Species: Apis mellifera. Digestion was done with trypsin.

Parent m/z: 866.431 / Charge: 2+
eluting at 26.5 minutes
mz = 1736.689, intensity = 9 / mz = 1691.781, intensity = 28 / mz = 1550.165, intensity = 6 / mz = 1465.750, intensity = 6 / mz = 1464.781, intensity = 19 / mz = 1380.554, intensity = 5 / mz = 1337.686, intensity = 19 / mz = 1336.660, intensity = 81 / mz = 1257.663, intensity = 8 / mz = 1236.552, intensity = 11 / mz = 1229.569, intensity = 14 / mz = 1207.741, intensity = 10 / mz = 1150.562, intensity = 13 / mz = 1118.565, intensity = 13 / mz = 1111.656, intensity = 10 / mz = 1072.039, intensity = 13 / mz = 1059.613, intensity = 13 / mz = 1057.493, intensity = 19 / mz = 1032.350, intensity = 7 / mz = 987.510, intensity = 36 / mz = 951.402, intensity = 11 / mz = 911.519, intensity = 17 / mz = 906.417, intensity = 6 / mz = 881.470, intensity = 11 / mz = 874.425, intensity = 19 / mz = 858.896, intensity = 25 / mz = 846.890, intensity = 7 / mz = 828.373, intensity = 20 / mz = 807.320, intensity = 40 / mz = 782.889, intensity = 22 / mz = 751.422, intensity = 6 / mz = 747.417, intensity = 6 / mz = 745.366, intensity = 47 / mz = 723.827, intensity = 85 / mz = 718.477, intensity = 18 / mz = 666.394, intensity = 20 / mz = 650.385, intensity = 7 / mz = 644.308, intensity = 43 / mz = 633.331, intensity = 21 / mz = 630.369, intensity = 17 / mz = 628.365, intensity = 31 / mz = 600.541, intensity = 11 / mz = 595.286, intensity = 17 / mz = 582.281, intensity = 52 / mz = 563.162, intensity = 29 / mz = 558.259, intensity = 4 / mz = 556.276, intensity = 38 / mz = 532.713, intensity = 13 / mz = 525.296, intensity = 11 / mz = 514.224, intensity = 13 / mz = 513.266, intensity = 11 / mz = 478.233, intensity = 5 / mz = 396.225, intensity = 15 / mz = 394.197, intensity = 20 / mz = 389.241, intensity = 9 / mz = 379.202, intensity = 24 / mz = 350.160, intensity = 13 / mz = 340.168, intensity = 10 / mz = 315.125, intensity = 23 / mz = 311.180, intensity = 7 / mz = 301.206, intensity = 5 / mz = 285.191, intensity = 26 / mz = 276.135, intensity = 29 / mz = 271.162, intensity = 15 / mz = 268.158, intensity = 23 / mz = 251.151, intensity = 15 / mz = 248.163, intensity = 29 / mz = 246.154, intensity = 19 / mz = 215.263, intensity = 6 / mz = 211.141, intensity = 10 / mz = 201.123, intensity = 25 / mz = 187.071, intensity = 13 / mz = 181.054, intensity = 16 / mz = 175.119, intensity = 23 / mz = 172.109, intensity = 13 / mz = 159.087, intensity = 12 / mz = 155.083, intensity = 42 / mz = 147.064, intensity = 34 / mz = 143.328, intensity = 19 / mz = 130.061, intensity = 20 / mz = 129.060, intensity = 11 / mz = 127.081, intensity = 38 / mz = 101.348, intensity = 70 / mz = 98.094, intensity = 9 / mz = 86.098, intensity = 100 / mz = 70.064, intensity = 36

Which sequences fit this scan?
* GPLQWYLEDEIAAAR 99%

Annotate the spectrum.
86.10 [Imm-L/I], 723.83 [y12-H2O^2], 1336.66 [y11], 582.28 [b5], 745.37 [b6], 155.08 [b2], 70.06 [Imm-P], 987.51 [b8], 379.20 [b4-NH3], 175.12 [y1], 268.16 [b3], 246.15 [y2], 874.43 [y8], 630.37 [y6], 396.23 [b4], 1150.56 [y10]

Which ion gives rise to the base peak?
The peak at m/z 86.098 is the ion Imm-L/I, which here means the immonium ion of leucine or isoleucine.

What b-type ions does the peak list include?
b2, b3, b4, b5, b6 and b8.